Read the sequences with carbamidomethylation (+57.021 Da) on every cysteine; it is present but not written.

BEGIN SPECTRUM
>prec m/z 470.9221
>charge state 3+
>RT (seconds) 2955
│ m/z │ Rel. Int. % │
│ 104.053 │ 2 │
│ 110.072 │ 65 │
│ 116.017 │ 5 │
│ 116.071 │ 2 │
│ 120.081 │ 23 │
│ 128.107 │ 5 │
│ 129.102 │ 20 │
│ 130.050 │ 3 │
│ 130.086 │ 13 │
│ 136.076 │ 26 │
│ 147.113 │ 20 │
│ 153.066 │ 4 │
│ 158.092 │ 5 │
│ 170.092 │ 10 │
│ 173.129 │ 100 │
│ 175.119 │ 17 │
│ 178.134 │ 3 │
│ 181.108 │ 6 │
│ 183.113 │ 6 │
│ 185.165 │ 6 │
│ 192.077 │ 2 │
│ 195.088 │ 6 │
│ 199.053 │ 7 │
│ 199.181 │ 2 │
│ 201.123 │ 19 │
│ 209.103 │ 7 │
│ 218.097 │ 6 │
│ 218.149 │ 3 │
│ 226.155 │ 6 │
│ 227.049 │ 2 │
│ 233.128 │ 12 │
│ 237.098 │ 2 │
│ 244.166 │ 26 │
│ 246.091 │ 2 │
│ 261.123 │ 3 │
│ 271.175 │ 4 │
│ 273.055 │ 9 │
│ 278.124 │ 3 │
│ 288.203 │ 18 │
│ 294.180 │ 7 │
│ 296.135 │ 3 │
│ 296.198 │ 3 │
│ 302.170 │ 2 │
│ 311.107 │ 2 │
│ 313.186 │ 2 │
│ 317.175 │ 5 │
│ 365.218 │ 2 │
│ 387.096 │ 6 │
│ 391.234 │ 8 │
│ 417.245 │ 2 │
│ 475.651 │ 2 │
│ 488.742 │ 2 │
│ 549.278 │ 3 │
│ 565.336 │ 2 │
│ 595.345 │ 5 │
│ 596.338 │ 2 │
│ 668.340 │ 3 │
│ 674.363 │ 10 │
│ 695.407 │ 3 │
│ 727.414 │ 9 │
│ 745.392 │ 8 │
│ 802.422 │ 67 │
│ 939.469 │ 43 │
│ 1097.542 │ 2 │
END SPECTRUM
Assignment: SLLSAHGAWAELR
Chance of being right: 99%
Runners-up: none
PTMs: none
Calculated monoisotopic mass: 1409.7415 Da
Error: +2.1 ppm
Bond coverage: 9 of 12
Measured neutral mass: 1409.744 Da
Labelled peaks: a2+ (173.129), y7+ (802.422), Imm-H (110.072), y8+ (939.469), b2+ (201.123), y2+ (288.203), y1+ (175.119), y5+ (674.363), y6+ (745.392), internal AH (209.103), b2-H2O+ (183.113), internal HG (195.088), internal AH-CO (181.108), y1-NH3+ (158.092), y2-NH3+ (271.175), internal SAH-H2O (278.124), internal SAH (296.135), y10++ (549.278), b3-H2O+ (296.198), y3+ (417.245), y10+ (1097.542)

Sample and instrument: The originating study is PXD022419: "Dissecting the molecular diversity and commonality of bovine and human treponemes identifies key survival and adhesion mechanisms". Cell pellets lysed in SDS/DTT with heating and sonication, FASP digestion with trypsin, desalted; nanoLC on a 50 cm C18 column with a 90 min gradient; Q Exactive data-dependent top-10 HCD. Sample details: organism: Treponema pedis; material: cell pellet. Protein cleavage by trypsin. Note that the instrument was Q Exactive.